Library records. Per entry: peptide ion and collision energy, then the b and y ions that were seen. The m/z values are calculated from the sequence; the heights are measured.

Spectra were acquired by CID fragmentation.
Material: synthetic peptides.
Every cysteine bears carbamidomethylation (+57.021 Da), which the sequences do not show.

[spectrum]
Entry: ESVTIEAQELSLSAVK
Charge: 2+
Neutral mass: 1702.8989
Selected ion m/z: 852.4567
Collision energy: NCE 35
peak_mz      I            assignment
246.181      1.6          y(2)
316.150      1.2          b(3)
317.218      8.7          y(3)
404.250      29.3         y(4)
417.198      3.1          b(4)
517.334      14.3         y(5)
530.282      5.3          b(5)
604.366      44.8         y(6)
644.361      1.4          y(12)++
659.325      2.5          b(6)
694.885      5.0          y(13)++
717.451      22.5         y(7)
730.362      3.2          b(7)
744.419      3.9          y(14)++
787.935      1.6          y(15)++
846.493      7.4          y(8)
858.420      0.9          b(8)
974.552      30.9         y(9)
987.463      6.4          b(9)
1045.589     47.4         y(10)
1100.547     10.9         b(10)
1174.631     100.0        y(11)
1187.579     3.9          b(11)
1287.715     15.4         y(12)
1300.663     4.4          b(12)
1387.695     5.8          b(13)
1388.763     18.3         y(13)
1458.732     1.1          b(14)
1487.832     0.9          y(14)
1557.801     7.0          b(15)

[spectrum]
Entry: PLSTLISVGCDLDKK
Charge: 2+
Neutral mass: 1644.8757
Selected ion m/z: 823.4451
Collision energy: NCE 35
peak_mz      I            assignment
275.208      13.2         y(2)
298.176      7.4          b(3)
390.235      4.7          y(3)
399.224      8.0          b(4)
418.203      2.0          y(7)++
503.319      11.7         y(4)
512.308      25.0         b(5)
567.795      4.3          y(10)++
618.346      10.2         y(5)
624.337      3.8          y(11)++
625.392      29.3         b(6)
712.424      8.6          b(7)
718.377      39.1         y(13)++
750.392      6.6          b(14)++
774.919      11.7         y(14)++
778.376      16.7         y(6)
811.492      8.6          b(8)
835.398      50.3         y(7)
868.514      1.0          b(9)
934.466      29.8         y(8)
1021.498     100.0        y(9)
1028.544     4.6          b(10)
1134.582     65.6         y(10)
1143.571     12.6         b(11)
1247.666     11.5         y(11)
1256.656     2.2          b(12)
1348.714     7.8          y(12)
1371.682     26.7         b(13)
1435.746     12.0         y(13)
1499.777     9.3          b(14)
1548.830     0.6          y(14)

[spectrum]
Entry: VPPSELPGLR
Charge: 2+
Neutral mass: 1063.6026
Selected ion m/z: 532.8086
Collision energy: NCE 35
peak_mz      I            assignment
175.119      0.3          y(1)
197.128      9.0          b(2)
278.184      0.1          y(5)++
288.203      0.1          y(2)
294.181      0.5          b(3)
342.706      0.1          y(6)++
345.224      0.3          y(3)
381.213      0.7          b(4)
386.222      0.1          y(7)++
434.748      24.6         y(8)++
442.277      5.5          y(4)
483.274      100.0        y(9)++
510.256      2.3          b(5)
555.361      3.4          y(5)
623.340      4.2          b(6)
684.404      2.0          y(6)
720.393      0.2          b(7)
771.436      2.6          y(7)
777.414      0.1          b(8)
868.489      67.1         y(8)
890.498      0.6          b(9)
965.541      0.4          y(9)

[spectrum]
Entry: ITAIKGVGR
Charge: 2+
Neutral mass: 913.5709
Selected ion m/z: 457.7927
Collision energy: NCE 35
peak_mz      I            assignment
175.119      7.3          y(1)
215.139      11.5         b(2)
232.140      5.0          y(2)
258.666      10.0         y(5)++
286.176      20.9         b(3)
315.208      7.3          y(6)++
331.209      6.1          y(3)
342.226      1.1          b(7)++
350.727      76.8         y(7)++
388.230      100.0        y(4)
399.260      14.7         b(4)
401.251      98.3         y(8)++
516.325      74.7         y(5)
527.355      2.8          b(5)
584.377      2.6          b(6)
629.409      27.4         y(6)
683.445      3.8          b(7)
700.446      46.3         y(7)
740.466      2.6          b(8)
801.494      4.8          y(8)

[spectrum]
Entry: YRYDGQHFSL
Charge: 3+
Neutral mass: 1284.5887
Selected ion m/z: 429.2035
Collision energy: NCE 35
peak_mz      I            assignment
132.102      3.6          y(1)
160.589      0.1          b(2)++
219.134      2.0          y(2)
242.121      0.3          b(3)++
252.134      0.1          y(4)++
299.635      2.9          b(4)++
316.164      1.6          y(5)++
320.172      0.9          b(2)
328.145      1.3          b(5)++
344.674      3.2          y(6)++
366.202      1.0          y(3)
392.175      1.6          b(6)++
402.188      4.2          y(7)++
460.704      2.0          b(7)++
483.235      1.1          b(3)
483.719      1.1          y(8)++
503.261      0.7          y(4)
534.238      7.8          b(8)++
561.770      0.5          y(9)++
577.754      100.0        b(9)++
598.262      1.2          b(4)
631.320      0.7          y(5)
655.283      0.3          b(5)
688.341      3.6          y(6)
783.342      0.1          b(6)
803.368      0.1          y(7)
920.401      0.1          b(7)

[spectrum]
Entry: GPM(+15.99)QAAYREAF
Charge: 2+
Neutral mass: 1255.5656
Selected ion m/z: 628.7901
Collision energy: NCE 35
peak_mz      I            assignment
237.123      2.5          y(2)
302.117      3.2          b(3)
343.169      0.2          y(5)++
366.166      2.0          y(3)
414.206      0.6          y(7)++
430.175      5.8          b(4)
446.211      4.3          b(8)++
501.213      12.9         b(5)
510.732      21.3         b(9)++
522.267      19.0         y(4)
546.251      100.0        b(10)++
551.753      4.9          y(9)++
572.250      7.0          b(6)
600.279      5.3          y(10)++
685.330      23.0         y(5)
735.313      7.9          b(7)
756.367      33.5         y(6)
827.405      16.1         y(7)
891.414      8.7          b(8)
955.463      10.6         y(8)
1020.457     6.8          b(9)
1091.494     3.4          b(10)
1102.499     2.5          y(9)

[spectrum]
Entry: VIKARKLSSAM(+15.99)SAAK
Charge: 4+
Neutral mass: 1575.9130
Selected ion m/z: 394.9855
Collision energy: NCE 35
peak_mz      I            assignment
145.097      0.2          y(3)++
147.113      5.1          y(1)
171.131      0.1          b(3)++
188.613      2.5          y(4)++
213.160      12.6         b(2)
218.150      9.6          y(2)
262.131      13.9         y(5)++
284.700      1.2          b(5)++
289.187      12.0         y(3)
297.649      2.1          y(6)++
299.540      0.3          b(8)+++
328.550      1.8          b(9)+++
337.183      7.5          y(10)+++
341.165      1.9          y(7)++
341.255      1.9          b(3)
348.748      1.4          b(6)++
352.229      35.4         b(10)+++
376.219      72.2         y(4)
401.241      2.9          b(11)+++
405.290      1.1          b(7)++
412.292      0.9          b(4)
412.896      8.1          y(12)+++
430.252      5.8          b(12)+++
441.223      1.9          y(9)++
448.806      3.9          b(8)++
453.931      10.7         b(13)+++
455.594      100.0        y(13)+++
477.610      8.2          b(14)+++
492.322      5.3          b(9)++
493.289      50.0         y(14)+++
505.271      8.9          y(10)++
523.254      21.4         y(5)
527.840      56.3         b(10)++
568.393      0.5          b(5)
583.322      0.4          y(11)++
594.292      0.9          y(6)
601.358      9.9          b(11)++
618.840      0.9          y(12)++
644.874      7.3          b(12)++
680.392      4.5          b(13)++
681.324      0.8          y(7)
682.888      0.1          y(13)++
696.488      0.3          b(6)
768.356      0.2          y(8)
881.440      0.3          y(9)
896.604      0.1          b(8)

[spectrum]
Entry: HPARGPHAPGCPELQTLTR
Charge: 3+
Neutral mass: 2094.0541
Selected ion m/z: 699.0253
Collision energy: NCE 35
peak_mz      I            assignment
235.119      12.1         b(2)
260.143      0.9          b(5)++
276.167      2.1          y(2)
306.156      0.6          b(3)
308.669      1.7          b(6)++
309.682      1.5          y(5)++
377.199      11.7         b(7)++
389.251      2.2          y(3)
412.717      33.9         b(8)++
430.745      0.6          y(7)++
461.244      1.6          b(9)++
462.257      3.6          b(4)
479.272      11.5         y(8)++
490.298      8.9          y(4)
519.279      3.4          b(5)
559.287      10.0         y(9)++
569.770      29.5         b(11)++
587.798      0.8          y(10)++
616.331      9.7          b(6)
618.296      9.9          b(12)++
618.357      9.9          y(5)
636.324      100.0        y(11)++
671.843      43.9         y(12)++
682.817      6.8          b(13)++
731.441      13.2         y(6)
739.359      5.3          b(14)++
740.372      4.9          y(13)++
753.390      19.0         b(7)
788.899      1.5          y(14)++
803.389      4.2          b(15)++
817.409      7.1          y(15)++
824.427      50.3         b(8)
853.913      3.0          b(16)++
860.484      4.8          y(7)
895.460      21.8         y(16)++
910.455      6.2          b(17)++
957.536      64.6         y(8)
960.979      4.3          b(18)++
978.502      1.2          b(10)
1117.567     5.5          y(9)
1138.532     0.7          b(11)
1174.589     4.5          y(10)
1235.585     0.1          b(12)
1271.641     28.8         y(11)
1342.678     4.4          y(12)

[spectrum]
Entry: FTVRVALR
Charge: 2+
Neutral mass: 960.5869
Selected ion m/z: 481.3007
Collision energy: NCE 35
peak_mz      I            assignment
175.119      47.9         y(1)
249.123      12.5         b(2)
252.650      0.9          b(4)++
288.203      8.9          y(2)
302.184      2.0          b(5)++
307.708      4.2          y(5)++
337.703      2.8          b(6)++
348.192      2.3          b(3)
357.243      14.6         y(6)++
359.240      24.0         y(3)
394.245      4.8          b(7)++
407.767      7.7          y(7)++
458.309      59.0         y(4)
504.293      17.2         b(4)
603.361      11.0         b(5)
614.410      5.4          y(5)
674.398      26.0         b(6)
713.478      2.1          y(6)
787.482      100.0        b(7)
814.526      12.7         y(7)

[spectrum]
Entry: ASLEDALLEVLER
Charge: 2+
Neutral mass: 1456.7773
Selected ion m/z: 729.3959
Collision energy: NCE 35
peak_mz      I            assignment
272.160      2.7          b(3)
304.162      7.8          y(2)
401.203      14.8         b(4)
417.246      21.4         y(3)
436.266      0.5          y(7)++
516.230      29.3         b(5)
516.314      29.3         y(4)
529.298      1.8          y(9)++
587.267      18.9         b(6)
593.819      97.3         y(10)++
645.357      47.1         y(5)
650.361      35.2         y(11)++
693.877      7.3          y(12)++
700.351      27.5         b(7)
758.441      69.5         y(6)
813.435      13.4         b(8)
871.525      87.4         y(7)
942.478      21.6         b(9)
942.562      21.6         y(8)
1041.546     9.7          b(10)
1057.589     100.0        y(9)
1154.630     4.5          b(11)
1186.631     19.6         y(10)
1283.673     4.8          b(12)
1299.715     1.6          y(11)
1386.747     0.1          y(12)

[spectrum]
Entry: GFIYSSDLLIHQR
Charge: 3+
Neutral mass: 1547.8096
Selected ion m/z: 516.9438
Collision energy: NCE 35
peak_mz      I            assignment
175.119      1.1          y(1)
205.097      11.0         b(2)
277.164      0.9          y(4)++
303.178      0.9          y(2)
318.181      11.1         b(3)
390.248      1.4          y(6)++
481.245      6.0          b(4)
491.277      7.8          y(8)++
534.793      22.8         y(9)++
568.277      2.2          b(5)
616.325      100.0        y(10)++
623.827      0.9          b(11)++
655.309      2.7          b(6)
672.867      88.5         y(11)++
687.856      1.4          b(12)++
770.336      0.8          b(7)
779.489      0.2          y(6)
883.420      0.3          b(8)
894.516      0.3          y(7)
996.504      0.1          b(9)
1109.588     0.1          b(10)

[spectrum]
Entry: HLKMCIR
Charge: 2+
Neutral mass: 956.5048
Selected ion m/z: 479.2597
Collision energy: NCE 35
peak_mz      I            assignment
175.119      2.4          y(1)
251.150      52.5         b(2)
288.203      1.0          y(2)
290.141      0.6          y(4)++
335.662      1.6          b(5)++
354.188      2.0          y(5)++
379.245      3.2          b(3)
392.204      0.5          b(6)++
410.730      16.5         y(6)++
448.234      5.7          y(3)
510.286      0.6          b(4)
579.274      26.4         y(4)
670.316      0.7          b(5)
707.369      100.0        y(5)
783.400      2.4          b(6)
820.453      19.1         y(6)

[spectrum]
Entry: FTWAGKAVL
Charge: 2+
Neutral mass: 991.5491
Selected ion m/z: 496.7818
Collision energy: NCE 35
peak_mz      I            assignment
215.655      0.1          y(4)++
231.170      4.8          y(2)
244.166      0.1          y(5)++
249.123      34.8         b(2)
302.207      1.0          y(3)
346.182      0.3          b(6)++
372.724      38.0         y(7)++
381.700      1.3          b(7)++
423.248      4.2          y(8)++
430.302      5.3          y(4)
431.235      28.5         b(8)++
435.203      10.4         b(3)
487.324      100.0        y(5)
506.240      13.8         b(4)
558.361      30.6         y(6)
563.261      2.3          b(5)
691.356      5.1          b(6)
744.440      88.7         y(7)
762.393      16.1         b(7)
845.488      3.1          y(8)
861.462      87.5         b(8)

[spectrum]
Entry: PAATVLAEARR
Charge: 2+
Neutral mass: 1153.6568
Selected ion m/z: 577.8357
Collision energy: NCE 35
peak_mz      I            assignment
169.097      17.5         b(2)
175.119      52.2         y(1)
240.134      43.1         b(3)
331.220      3.3          y(2)
341.182      30.4         b(4)
358.214      7.0          y(6)++
402.257      77.7         y(3)
407.748      7.0          y(7)++
440.250      28.6         b(5)
458.272      25.2         y(8)++
493.791      49.0         y(9)++
529.309      30.9         y(10)++
531.300      28.7         y(4)
553.334      30.8         b(6)
602.337      33.0         y(5)
624.372      7.0          b(7)
715.421      53.5         y(6)
753.414      20.7         b(8)
814.489      10.7         y(7)
824.451      5.7          b(9)
915.537      9.4          y(8)
980.552      100.0        b(10)
986.574      6.6          y(9)
1057.611     1.7          y(10)